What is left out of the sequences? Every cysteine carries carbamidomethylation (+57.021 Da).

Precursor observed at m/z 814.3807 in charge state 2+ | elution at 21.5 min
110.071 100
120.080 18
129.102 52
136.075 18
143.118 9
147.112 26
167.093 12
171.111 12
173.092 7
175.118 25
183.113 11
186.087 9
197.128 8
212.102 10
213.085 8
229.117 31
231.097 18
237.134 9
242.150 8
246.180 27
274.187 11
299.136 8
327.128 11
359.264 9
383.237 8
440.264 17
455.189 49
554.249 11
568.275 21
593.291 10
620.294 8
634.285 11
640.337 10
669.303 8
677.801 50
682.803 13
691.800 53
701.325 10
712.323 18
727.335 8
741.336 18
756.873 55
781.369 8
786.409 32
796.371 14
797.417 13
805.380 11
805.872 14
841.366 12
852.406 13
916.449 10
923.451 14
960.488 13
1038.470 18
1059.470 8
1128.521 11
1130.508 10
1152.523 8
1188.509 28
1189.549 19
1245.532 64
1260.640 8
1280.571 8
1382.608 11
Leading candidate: KSETFSTAADNQTEV, probability 90%
PTMs: none
Formula: C67H106N18O29
Precursor error: +5.9 ppm
Matched intensity: 12%
Cleavages seen: 7 of 14
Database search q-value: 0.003
Precursor neutral mass: 1626.747 Da
Peak identities: 120.080 [imm F]; 229.117 [y2-H2O+]; 593.291 [b5+]; 682.803 [b13-NH3++]; 781.369 [b7+]; 852.406 [b8+]; 923.451 [b9+]; 1038.470 [b10+]; 1152.523 [b11+]; 1280.571 [b12+]

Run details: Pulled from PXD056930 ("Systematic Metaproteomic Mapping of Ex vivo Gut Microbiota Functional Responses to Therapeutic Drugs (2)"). Recorded for this sample: organism: human gut metagenome; material: feces (ex vivo cultured gut microbiota). Proteolysis: trypsin. How were the spectra acquired? On Orbitrap Exploris 480, using HCD.